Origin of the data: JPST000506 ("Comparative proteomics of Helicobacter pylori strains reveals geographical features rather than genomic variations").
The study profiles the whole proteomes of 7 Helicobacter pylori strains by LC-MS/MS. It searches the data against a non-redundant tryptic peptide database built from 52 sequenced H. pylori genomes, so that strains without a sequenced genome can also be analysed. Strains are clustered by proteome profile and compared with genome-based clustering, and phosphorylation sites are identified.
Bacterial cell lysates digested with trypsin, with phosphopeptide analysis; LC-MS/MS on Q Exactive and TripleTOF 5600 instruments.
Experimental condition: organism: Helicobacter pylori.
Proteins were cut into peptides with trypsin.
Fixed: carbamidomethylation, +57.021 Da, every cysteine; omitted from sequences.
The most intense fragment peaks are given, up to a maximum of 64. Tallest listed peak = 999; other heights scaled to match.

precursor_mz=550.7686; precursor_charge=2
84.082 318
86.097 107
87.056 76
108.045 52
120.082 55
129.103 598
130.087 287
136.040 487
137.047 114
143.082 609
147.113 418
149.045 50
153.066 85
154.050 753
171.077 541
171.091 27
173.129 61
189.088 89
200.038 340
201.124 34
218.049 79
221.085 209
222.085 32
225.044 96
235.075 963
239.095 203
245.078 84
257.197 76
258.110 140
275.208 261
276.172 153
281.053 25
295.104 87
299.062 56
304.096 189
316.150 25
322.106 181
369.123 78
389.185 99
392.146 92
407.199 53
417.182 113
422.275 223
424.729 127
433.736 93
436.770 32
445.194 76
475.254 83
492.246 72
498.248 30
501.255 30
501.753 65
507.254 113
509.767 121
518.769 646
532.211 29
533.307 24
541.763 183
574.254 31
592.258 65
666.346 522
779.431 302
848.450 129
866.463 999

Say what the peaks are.
mz,ion
84.08,immonium K-NH3
86.10,immonium L/I
120.08,immonium F
129.10,y1-H2O
130.09,y1-NH3
147.11,y1
171.08,b2-CH4SO
173.13,int. SI-CO
201.12,int. SI
235.08,b2
245.08,int. DE
257.20,y2-H2O
258.11,b3-CH4SO
275.21,y2
276.17,int. FK
304.10,b3-H2O
316.15,int. SID
322.11,b3
392.15,int. DEF
417.18,b4-H2O
422.28,y3
424.73,y7-H2O²⁺
433.74,y7²⁺
445.19,int. SIDE
475.25,y8-CH4SO²⁺
498.25,y8-H2O²⁺
507.25,y8²⁺
518.77,precursor-CH4SO²⁺
532.21,b5-H2O
533.31,y4-H2O
541.76,precursor-H2O²⁺
666.35,y5
779.43,y6
848.45,y7-H2O
866.46,y7

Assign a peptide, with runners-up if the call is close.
{"SM(ox)SIDEFKK": "99%"}

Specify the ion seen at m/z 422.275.
Ion: y3. m/z: 422.275. Corresponds to the last 3 residues (FKK), charge 1+.

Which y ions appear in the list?
y1, y2, y3, y5, y6, y7 and y8.

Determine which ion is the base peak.
Ion y7 is the peak at m/z 866.463: the last 7 residues (SIDEFKK), charge 1+.

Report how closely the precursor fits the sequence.
Against the calculated m/z of 550.7683, the error is +0.6 ppm.